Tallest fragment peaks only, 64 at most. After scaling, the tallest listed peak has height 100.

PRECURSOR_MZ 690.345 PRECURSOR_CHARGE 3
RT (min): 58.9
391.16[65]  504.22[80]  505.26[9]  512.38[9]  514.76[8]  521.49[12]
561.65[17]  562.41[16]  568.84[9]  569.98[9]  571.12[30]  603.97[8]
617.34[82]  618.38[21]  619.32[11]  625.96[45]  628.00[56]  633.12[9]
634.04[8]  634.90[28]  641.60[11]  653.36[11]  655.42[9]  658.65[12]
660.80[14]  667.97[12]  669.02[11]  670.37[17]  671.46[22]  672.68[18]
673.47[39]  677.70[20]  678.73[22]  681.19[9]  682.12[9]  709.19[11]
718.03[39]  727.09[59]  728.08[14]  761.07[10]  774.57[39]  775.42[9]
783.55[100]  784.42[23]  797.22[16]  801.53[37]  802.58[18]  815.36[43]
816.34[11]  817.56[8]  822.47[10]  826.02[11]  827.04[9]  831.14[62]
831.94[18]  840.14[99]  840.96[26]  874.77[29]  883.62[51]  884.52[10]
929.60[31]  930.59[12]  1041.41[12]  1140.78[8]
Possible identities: none found
Measured neutral mass: 2068.013 Da

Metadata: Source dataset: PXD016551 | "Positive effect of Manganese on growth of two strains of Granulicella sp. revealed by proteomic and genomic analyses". Species sampled: Granulicella sp. Conditions of this sample: strain: 5B5; genome: CP046444; material: cells (cytosolic protein extract); time: day 4 of growth; medium: PSYL5 medium. Cleavage enzyme: trypsin. For these measurements the instrument was LTQ Orbitrap Velos and fragmentation was done by CID. Fragment masses are of low resolution, good to about 0.5 m/z.